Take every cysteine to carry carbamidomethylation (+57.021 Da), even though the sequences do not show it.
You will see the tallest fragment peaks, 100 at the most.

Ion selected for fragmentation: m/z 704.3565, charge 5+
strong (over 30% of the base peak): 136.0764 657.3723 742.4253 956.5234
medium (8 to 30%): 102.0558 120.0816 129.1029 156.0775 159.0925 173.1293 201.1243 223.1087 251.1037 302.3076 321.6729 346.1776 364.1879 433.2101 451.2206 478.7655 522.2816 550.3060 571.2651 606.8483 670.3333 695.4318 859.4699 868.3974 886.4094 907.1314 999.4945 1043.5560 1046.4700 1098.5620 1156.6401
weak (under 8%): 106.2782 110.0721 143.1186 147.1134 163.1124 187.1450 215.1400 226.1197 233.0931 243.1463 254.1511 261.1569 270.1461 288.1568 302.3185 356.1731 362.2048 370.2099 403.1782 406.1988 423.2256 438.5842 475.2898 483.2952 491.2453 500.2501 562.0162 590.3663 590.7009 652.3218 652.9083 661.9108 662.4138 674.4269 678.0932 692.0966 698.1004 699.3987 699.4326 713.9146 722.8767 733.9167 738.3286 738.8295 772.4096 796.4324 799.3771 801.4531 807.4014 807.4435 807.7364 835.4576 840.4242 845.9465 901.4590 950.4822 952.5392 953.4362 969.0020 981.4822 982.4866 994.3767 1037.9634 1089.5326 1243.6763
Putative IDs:
  FAHTNVESLVNKYDDDGEGITLFRPSHLTNK - 99%
Modifications: none
Formula: C155H237N43O51
Precursor error: +5.3 ppm
Explained intensity: 41%
Cleavages seen: 22 of 30
Source protein: Protein disulfide-isomerase A3 (PDIA3, P38657)
Species: Bos taurus
Measured neutral mass: 3516.746 Da
Annotated peaks: E immonium (102.0558); H immonium (110.0721); F immonium (120.0816); y1-H2O+ (129.1029); Y immonium (136.0764); y1+ (147.1134); y2-H2O+ (243.1463); y2+ (261.1569); b3+ (356.1731); y3+ (362.2048); y11+++ (438.5842); y4+ (475.2898); b9-H2O++ (491.2453); b9++ (500.2501); y9++ (550.3060); b5+ (571.2651); y10++ (606.8483); b6-H2O+ (652.3218); y11++ (657.3723); b6+ (670.3333); y12++ (713.9146); y13-NH3++ (733.9167); y13++ (742.4253); y7+ (796.4324); b7+ (799.3771); y21+++ (807.4014); y21+++ iso1 (807.7364); y15++ (835.4576); y22+++ (840.4242); b8-H2O+ (868.3974); b8+ (886.4094); y24+++ (907.1314); y17++ (950.4822); y8+ (952.5392); b17++ (953.4362); b9-H2O+ (981.4822); b9-H2O+ iso1 (982.4866); b9+ (999.4945); b19-NH3++ (1037.9634); b19++ (1046.4700); y19++ (1089.5326); b10+ (1098.5620)

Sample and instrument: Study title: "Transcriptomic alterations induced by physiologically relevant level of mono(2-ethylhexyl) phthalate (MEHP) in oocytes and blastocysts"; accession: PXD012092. Sample origin: Bos taurus. Recorded for this sample: material: in vitro matured oocytes (pool of 200). Enzymatic digestion was performed using trypsin. Instrument for these spectra: Q Exactive.